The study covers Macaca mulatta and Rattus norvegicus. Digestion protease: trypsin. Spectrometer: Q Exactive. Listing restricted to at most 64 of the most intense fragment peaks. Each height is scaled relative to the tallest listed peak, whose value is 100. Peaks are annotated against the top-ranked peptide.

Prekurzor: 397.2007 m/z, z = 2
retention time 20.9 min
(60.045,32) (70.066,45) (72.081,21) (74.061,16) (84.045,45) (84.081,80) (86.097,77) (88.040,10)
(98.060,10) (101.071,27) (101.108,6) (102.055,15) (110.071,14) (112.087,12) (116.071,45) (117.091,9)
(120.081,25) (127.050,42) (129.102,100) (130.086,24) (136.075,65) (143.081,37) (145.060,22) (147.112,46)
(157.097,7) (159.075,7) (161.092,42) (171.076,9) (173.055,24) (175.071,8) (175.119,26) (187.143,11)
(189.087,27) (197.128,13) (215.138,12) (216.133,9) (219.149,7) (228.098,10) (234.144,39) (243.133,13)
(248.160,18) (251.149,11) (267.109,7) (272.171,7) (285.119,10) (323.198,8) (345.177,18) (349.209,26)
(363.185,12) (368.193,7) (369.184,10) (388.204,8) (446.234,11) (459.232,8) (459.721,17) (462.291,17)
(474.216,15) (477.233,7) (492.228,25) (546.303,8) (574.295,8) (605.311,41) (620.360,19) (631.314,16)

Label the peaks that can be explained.
| m/z | ion |
|---|---|
| 147.112 | y1 |
| 234.144 | y2 |
| 363.185 | y3 |
| 492.228 | y4 |
| 605.311 | y5 |
| 189.087 | b2 |
| 129.102 | y1-H2O |
| 130.086 | y1-NH3 |
| 216.133 | y2-H2O |
| 345.177 | y3-H2O |
| 474.216 | y4-H2O |
| 171.076 | b2-H2O |
| 60.045 | a1 |
| 161.092 | a2 |
| 74.061 | imm(T) |
| 84.045 | imm(E-H2O) |
| 84.081 | imm(K-NH3) |
| 86.097 | imm(L/I) |
| 101.108 | imm(K) |
| 102.055 | imm(E) |

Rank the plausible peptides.
STLEESK
Certainty: 0.99

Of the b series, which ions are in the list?
b2.